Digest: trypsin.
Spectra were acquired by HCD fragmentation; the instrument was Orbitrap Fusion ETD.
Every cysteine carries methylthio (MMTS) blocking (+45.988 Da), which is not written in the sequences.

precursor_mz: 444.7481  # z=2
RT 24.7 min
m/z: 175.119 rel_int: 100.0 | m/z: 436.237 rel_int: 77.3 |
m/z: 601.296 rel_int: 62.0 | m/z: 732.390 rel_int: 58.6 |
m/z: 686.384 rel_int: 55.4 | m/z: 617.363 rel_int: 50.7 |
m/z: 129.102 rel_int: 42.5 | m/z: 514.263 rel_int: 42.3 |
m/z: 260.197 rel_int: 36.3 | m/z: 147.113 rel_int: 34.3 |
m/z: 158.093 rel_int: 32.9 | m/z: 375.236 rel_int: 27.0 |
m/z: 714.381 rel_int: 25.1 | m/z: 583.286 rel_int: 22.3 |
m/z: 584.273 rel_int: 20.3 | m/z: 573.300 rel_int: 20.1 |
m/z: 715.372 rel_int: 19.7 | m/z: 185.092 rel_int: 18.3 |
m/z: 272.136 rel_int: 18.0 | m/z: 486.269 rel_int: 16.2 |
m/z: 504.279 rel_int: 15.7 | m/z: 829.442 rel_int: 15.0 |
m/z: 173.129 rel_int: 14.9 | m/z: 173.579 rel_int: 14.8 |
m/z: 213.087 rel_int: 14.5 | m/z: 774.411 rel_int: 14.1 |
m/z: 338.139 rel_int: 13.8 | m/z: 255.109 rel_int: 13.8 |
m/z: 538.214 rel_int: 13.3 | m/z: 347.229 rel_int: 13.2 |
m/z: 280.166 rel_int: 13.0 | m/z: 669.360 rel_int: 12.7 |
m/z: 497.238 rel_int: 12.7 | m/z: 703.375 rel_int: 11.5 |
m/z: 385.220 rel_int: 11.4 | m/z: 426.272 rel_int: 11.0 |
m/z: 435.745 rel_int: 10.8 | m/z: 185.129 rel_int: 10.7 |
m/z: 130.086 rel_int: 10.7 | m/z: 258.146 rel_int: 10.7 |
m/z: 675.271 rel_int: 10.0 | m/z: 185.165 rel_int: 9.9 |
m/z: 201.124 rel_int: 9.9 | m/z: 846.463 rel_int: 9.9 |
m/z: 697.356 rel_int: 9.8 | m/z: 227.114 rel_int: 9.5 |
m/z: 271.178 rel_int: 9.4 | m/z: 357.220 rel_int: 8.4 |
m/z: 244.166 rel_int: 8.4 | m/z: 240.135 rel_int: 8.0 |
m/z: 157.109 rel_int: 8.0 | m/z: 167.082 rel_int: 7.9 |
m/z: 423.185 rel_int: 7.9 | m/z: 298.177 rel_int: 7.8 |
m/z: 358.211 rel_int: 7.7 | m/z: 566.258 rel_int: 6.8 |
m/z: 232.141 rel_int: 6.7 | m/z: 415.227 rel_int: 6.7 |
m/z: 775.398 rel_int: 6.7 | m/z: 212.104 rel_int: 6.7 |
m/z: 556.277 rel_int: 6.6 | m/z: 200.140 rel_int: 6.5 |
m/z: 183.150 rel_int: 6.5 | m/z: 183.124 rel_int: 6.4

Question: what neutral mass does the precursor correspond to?
A neutral mass of 887.482 Da follows from (m/z − 1.00728) × 2.

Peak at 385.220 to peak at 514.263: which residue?
The gap equals 129.043 and corresponds to glutamate (E), which has a residue mass of 129.043.

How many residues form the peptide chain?
The peptide has 7 residues.

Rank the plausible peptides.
{"RDLESLR": 0.99}

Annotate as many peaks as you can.
y1 175.119
prec-NH3 2+ 436.237
b5 601.296
y6 732.390
a6 686.384
y5 617.363
b4 514.263
y1-NH3 158.093
y3 375.236
b6 714.381
b5-H2O 583.286
b5-NH3 584.273
a5 573.300
b2 272.136
y4-H2O 486.269
y4 504.279
int. SL-CO 173.129
b2-NH3 255.109
b4-NH3 497.238
b3 385.220
prec-H2O 2+ 435.745
int. SL 201.124
b6-NH3 697.356
y2-NH3 271.178
y1-H2O 157.109
y3-NH3 358.211

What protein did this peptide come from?
Thioredoxin domain-containing protein 5 (Txndc5, Q91W90), residues 267 to 273.

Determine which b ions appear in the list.
b2, b3, b4, b5 and b6.

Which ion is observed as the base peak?
Assignment for m/z 175.119: y1, i.e. the last residue (R), charge 1+.

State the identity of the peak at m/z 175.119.
The ion at m/z 175.119 is y1, corresponding to the last residue (R), charge 1+.